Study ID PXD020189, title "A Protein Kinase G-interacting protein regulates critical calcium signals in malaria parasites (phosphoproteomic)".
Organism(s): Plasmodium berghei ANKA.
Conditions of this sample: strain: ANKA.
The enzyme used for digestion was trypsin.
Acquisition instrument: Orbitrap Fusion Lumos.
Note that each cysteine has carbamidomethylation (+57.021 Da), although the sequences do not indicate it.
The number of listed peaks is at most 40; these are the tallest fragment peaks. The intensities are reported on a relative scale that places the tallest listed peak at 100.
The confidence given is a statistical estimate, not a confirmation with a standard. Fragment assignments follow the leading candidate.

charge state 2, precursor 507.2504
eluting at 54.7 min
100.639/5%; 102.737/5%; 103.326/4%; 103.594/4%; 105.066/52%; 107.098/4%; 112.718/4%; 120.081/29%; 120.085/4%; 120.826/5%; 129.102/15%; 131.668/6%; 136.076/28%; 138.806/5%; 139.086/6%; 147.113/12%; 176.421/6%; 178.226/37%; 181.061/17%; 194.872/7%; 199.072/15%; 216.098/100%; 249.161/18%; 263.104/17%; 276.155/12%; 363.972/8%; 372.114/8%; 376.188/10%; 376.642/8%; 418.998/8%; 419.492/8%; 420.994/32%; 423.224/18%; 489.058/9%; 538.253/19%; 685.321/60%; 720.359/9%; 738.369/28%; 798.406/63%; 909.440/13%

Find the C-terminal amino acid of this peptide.
Lysine (K)

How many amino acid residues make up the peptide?
It contains 8 residues.

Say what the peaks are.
{"y1": 147.11, "y2": 276.16, "y3": 423.22, "y4": 538.25, "y5": 685.32, "y6": 798.41, "b2": 216.10, "y1-H2O": 129.10, "y7-NH3": 909.44, "b2-NH3": 199.07, "int(FD)": 263.10, "int(IFD)": 376.19, "imm(F)": 120.08}

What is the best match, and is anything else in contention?
* SQIFDFEK (99%)